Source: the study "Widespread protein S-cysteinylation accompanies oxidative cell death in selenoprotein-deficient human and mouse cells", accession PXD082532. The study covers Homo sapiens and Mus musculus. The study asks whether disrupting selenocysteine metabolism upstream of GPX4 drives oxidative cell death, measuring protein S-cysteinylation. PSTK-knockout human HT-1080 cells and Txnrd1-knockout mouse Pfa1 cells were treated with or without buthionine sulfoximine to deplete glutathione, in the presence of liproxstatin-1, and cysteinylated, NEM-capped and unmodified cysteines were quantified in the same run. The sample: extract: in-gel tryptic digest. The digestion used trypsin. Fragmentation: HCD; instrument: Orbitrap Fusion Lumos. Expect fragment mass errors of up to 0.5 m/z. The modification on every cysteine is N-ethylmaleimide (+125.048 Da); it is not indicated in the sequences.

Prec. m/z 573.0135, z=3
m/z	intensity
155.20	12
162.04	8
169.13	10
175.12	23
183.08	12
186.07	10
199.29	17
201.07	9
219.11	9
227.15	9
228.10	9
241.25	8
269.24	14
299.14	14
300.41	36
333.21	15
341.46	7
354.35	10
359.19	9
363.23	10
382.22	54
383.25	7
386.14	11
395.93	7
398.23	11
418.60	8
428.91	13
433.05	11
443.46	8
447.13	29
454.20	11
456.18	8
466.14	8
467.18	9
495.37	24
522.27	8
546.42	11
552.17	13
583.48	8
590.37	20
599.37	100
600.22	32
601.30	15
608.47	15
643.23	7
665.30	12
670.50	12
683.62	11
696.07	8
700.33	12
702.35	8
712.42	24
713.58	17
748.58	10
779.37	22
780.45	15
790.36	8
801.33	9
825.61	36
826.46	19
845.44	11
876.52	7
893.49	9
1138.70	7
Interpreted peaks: 175.12 is y1, 241.25 is a2, 269.24 is b2, 300.41 is y5^2, 386.14 is y3-NH3, 398.23 is b3, 447.13 is b8^2, 495.37 is b4, 552.17 is b5, 583.48 is y10^2, 599.37 is y5, 600.22 is y5 M+1, 608.47 is b11^2, 665.30 is b6, 712.42 is y6, 779.37 is b7, 825.61 is y7, 826.46 is y7 M+1
Peptide: [+42.0106]-ILEPGLNILIPVLDR
Est. probability: 0.85
Modified residues: acetylation on the N-terminus | Monoisotopic mass: 1716.0186 Da | Mass error: +0.1 ppm | Share of listed intensity explained: 46% | Backbone bonds with an ion: 11 of 14 | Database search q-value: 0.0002 | Protein match: Stomatin-like protein 2, mitochondrial (STOML2, Q9UJZ1) | Species: Homo sapiens | Precursor neutral mass: 1716.019 Da | Residues whose order the peaks leave open: I1-L2, V12-D14